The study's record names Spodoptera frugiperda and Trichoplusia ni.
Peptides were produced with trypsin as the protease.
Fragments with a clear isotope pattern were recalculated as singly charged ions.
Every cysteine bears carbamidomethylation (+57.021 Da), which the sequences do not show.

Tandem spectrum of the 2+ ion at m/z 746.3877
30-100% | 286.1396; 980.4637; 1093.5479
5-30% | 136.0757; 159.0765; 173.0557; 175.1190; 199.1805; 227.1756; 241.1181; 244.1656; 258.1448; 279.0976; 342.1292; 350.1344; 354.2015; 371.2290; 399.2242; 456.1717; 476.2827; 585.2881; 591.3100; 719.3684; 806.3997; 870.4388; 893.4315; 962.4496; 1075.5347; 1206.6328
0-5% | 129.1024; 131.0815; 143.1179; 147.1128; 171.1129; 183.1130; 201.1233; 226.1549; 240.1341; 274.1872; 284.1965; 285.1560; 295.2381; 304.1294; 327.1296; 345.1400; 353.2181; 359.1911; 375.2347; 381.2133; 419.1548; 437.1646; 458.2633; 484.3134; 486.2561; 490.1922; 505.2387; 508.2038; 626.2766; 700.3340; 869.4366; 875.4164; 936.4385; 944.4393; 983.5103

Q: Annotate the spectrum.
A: 143.1179 -> int GI-CO; 171.1129 -> int GI; 173.0557 -> b2; 175.1190 -> y1; 183.1130 -> int LS-H2O; 199.1805 -> int IL-CO; 201.1233 -> int LS; 227.1756 -> int IL; 258.1448 -> a3; 274.1872 -> y2; 284.1965 -> int GIL; 286.1396 -> b3; 327.1296 -> int QDT-H2O; 345.1400 -> int QDT; 371.2290 -> a4; 375.2347 -> y3; 381.2133 -> b4-H2O; 399.2242 -> b4; 476.2827 -> y4; 591.3100 -> y5; 719.3684 -> y6; 806.3997 -> y7; 875.4164 -> y8-H2O; 893.4315 -> y8; 962.4496 -> y9-H2O; 980.4637 -> y9; 1075.5347 -> y10-H2O; 1093.5479 -> y10; 1206.6328 -> y11

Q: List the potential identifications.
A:
1. DGILLSSSQDTTVR (99%)

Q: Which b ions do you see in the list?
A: b2, b3 and b4.